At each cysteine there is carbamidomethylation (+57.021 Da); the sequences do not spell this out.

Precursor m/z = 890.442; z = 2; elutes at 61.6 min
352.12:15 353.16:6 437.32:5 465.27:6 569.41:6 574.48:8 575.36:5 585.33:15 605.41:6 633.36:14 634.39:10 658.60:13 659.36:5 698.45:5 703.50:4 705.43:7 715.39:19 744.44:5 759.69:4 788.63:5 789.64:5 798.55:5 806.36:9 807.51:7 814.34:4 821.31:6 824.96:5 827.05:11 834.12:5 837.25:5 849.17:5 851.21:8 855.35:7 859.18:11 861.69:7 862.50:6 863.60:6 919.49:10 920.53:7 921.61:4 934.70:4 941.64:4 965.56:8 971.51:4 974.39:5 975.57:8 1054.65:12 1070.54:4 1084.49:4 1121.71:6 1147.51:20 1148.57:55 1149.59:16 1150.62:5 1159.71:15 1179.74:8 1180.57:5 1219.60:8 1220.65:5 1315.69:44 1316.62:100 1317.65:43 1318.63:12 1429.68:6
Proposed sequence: GFM[+15.9949]LPAPMLTNTDVTR
Confidence: highly likely, 90%
PTMs: oxidation on M3; Elemental formula: C77H126N20O24S2; Monoisotopic mass: 1778.8695 Da; Source protein: 60S ribosomal protein L4 (TCDM_04279, V5BH60); Location: 333-348; Protein's organism: Trypanosoma cruzi; Residues the ladder does not order: G1-M3, P5-A6, P7-M8, N11-R16
Peak annotations:
352.12  b3
437.32  a4
465.27  b4
605.41  a6
633.36  b6
658.60  y12++
705.43  y6
806.36  y7
919.49  y8
920.53  y8 M+1
974.39  b9
1147.51  y10
1315.69  y12

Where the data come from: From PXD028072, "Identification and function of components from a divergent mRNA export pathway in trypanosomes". The sample is from Trypanosoma cruzi Dm28c. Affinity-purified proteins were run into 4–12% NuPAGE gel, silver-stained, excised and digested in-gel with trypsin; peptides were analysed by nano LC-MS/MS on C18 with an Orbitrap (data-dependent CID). Conditions of this sample: strain: Dm28c; genotype: wild type. Digested with trypsin. Note that the instrument was LTQ Orbitrap XL ETD. Fragments were measured at unit resolution, so match them within 0.5 m/z.